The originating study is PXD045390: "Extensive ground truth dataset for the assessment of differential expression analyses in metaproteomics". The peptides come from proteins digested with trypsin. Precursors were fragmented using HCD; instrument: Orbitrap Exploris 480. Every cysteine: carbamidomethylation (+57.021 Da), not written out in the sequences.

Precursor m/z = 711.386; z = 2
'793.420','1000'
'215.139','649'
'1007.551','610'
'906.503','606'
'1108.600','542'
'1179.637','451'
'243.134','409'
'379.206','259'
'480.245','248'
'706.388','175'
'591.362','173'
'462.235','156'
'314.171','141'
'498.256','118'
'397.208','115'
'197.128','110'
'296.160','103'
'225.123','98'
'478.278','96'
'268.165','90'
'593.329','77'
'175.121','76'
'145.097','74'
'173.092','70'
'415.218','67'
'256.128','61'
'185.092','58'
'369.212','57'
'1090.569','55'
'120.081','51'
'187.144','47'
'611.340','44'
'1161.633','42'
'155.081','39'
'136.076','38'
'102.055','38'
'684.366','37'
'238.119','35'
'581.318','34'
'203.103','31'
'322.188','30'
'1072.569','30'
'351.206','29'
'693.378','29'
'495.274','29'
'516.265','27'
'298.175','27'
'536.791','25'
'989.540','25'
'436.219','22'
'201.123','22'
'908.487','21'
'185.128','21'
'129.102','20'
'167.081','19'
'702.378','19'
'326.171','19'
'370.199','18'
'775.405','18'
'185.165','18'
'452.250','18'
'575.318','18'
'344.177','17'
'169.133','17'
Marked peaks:
102.055 → a1
120.081 → imm F
145.097 → int(AT-CO)
155.081 → int(AT-H2O)
173.092 → int(AT)
175.121 → y1
185.092 → int(TT-H2O)
185.128 → int(LA)
201.123 → int(IS)
203.103 → int(TT)
215.139 → a2
225.123 → b2-H2O
243.134 → b2
296.160 → b3-H2O
314.171 → b3
322.188 → y2
379.206 → y3
415.218 → b4
478.278 → y4
495.274 → y9-H2O++
498.256 → b5-H2O
516.265 → b5
581.318 → y11-H2O++
591.362 → y5
611.340 → b6-H2O
702.378 → precursor-H2O++
706.388 → y6
775.405 → y7-H2O
793.420 → y7
906.503 → y8
989.540 → y9-H2O
1007.551 → y9
1108.600 → y10
1161.633 → y11-H2O
1179.637 → y11
Likeliest peptide: ELATTISDLVGFR
ID confidence: confident
Theoretical neutral mass: 1420.7562 Da | Share of listed intensity explained: 81% | Protein: GDP-L-fucose synthase (fcl, Q1ML33) | Location: 262-274 | Stretches of unproven order: E1-L2